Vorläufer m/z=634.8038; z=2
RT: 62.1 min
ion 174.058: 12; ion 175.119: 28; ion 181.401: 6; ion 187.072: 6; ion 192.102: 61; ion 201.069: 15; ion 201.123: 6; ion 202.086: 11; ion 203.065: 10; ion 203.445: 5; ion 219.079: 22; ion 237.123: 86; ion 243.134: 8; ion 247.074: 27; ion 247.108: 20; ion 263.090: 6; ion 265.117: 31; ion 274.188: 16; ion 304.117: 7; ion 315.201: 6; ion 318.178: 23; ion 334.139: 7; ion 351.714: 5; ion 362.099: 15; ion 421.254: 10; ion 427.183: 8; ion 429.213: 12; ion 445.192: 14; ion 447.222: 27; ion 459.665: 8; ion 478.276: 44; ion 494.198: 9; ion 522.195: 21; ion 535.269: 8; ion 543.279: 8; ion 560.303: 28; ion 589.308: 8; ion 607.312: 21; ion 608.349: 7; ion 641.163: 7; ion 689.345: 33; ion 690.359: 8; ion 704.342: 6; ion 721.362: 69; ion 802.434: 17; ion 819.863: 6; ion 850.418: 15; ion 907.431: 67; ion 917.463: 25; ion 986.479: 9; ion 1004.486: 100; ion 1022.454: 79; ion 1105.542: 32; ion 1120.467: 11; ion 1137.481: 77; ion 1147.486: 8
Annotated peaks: {"y3+": 318.178, "y4+": 447.222, "y5+": 560.303, "y6+": 689.345, "y7+": 802.434, "y8+": 917.463, "y9+": 1004.486, "y10+": 1105.542, "b2+": 265.117, "y4-H2O+": 429.213, "y5-NH3+": 543.279, "y9-H2O+": 986.479, "b2-H2O+": 247.108, "b3-H2O+": 334.139, "a2+": 237.123, "internal TSD": 304.117, "internal SDIE": 445.192}
ID: YTSDIEIEGNK [99%]
Elemental formula: C54H85N13O22
Theoretical neutral mass: 1267.5932 Da
Mass error: -0.1 ppm
Backbone bonds with an ion: 8 of 10
From protein: Outer membrane protein assembly factor BamA (omp, O67326)
Order not fixed by the main ion series: G9-K11

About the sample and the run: This one is from Aquifex aeolicus. The sample: strain: VF5; material: cells; medium: SME mineral medium with thiosulfate under H2/CO2; time: late exponential phase; extract: total protein extract (5% SDS), S-Trap digestion. Digestion: trypsin. Instrument: Q Exactive, HCD.